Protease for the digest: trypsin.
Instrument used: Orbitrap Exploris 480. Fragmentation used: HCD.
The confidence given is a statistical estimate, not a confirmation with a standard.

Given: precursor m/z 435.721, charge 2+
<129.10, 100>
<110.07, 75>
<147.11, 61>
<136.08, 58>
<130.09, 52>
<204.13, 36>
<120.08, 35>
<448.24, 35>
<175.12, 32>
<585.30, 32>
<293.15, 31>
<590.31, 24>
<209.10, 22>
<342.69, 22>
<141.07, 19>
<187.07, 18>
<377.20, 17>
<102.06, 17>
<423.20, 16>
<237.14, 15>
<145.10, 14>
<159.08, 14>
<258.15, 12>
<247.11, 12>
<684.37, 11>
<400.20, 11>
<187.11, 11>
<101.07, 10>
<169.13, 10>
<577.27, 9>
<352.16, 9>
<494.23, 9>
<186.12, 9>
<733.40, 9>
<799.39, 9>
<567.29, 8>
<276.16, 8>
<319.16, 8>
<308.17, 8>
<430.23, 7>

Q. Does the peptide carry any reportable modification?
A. No, none to report.

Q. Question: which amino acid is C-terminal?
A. Lysine, symbol K.

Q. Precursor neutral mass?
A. Subtract 1.00728 from the m/z and multiply the result by 2: 869.427 Da.

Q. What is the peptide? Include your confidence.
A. ADVHATEK
Reliability: near certain, 99%

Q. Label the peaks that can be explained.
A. 147.11 (y1), 276.16 (y2), 377.20 (y3), 448.24 (y4), 585.30 (y5), 293.15 (y5 2+), 684.37 (y6), 342.69 (y6 2+), 799.39 (y7), 400.20 (y7 2+), 187.07 (b2), 423.20 (b4), 494.23 (b5), 129.10 (y1-H2O), 130.09 (y1-NH3), 430.23 (y4-H2O), 567.29 (y5-H2O), 577.27 (b6-H2O), 159.08 (a2), 258.15 (a3), 209.10 (internal-HA), 237.14 (internal-VH), 308.17 (internal-VHA), 352.16 (internal-DVH), 102.06 (immonium E), 110.07 (immonium H)

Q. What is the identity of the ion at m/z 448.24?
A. You are looking at y4 at m/z 448.24, which corresponds to the last 4 residues (ATEK), charge 1+.

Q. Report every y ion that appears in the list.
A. y1, y2, y3, y4, y5, y6 and y7.

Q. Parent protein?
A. C2 domain-containing protein (A0A8R2AJP2), residues 147 to 154.